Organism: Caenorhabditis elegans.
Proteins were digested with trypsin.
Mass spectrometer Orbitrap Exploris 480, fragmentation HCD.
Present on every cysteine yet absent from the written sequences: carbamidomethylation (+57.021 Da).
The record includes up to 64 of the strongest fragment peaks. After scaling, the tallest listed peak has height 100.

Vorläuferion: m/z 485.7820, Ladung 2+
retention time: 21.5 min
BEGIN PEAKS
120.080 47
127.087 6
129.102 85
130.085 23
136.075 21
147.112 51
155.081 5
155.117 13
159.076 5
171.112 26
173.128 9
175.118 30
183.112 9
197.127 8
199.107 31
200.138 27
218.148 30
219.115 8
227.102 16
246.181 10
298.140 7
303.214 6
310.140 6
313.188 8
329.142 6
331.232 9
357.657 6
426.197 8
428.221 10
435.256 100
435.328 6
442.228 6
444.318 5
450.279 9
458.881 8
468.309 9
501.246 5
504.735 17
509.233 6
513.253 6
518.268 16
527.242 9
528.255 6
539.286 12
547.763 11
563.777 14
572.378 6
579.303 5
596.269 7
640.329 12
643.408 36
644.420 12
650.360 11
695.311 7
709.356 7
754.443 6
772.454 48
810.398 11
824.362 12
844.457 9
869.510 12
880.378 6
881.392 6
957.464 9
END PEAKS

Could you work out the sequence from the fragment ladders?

The precursor ion at m/z 485.7820 carries charge 2+, so its neutral mass is 969.549 Da.

y ions: C-terminus first, starting mass water plus a proton (19.018):
y1 147.112: +128.094 = K
y2 218.148: +71.036 = A
y3 331.232: +113.084 = L/I
y4 444.318: +113.086 = L/I
y5 572.378: +128.060 = Q
y6 643.408: +71.030 = A
y7 772.454: +129.046 = E
y8 869.510: +97.056 = P
Step from the final y ion to the whole peptide (MH+): 101.05 = T

b series, N-terminal residue first, counted from a proton (1.007):
b2 199.107: +198.100 = perhaps P + T (order unknown)
b ion 527.242: +328.135 = residues left unassigned
b ion 640.329: +113.087 = L/I
Whole peptide (MH+, less water) minus the last b ion: 312.22 = tentatively R + R

The peptide assignment is TPEAQIIAK, for which the calculated mass is 969.549 Da. Note that the steps do not separate L from I.

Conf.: almost certain
Fragment annotation:
129.102,y1-H2O+
130.085,y1-NH3+
147.112,y1+
171.112,a2+
199.107,b2+
200.138,y2-H2O+
218.148,y2+
227.102,int PE
298.140,int PEA
310.140,b3-H2O+
313.188,int AQI
329.142,int EAQ
331.232,y3+
426.197,int PEAQ
435.256,y8++
442.228,int EAQI
444.318,y4+
509.233,b5-H2O+
527.242,b5+
572.378,y5+
640.329,b6+
643.408,y6+
754.443,y7-H2O+
772.454,y7+
869.510,y8+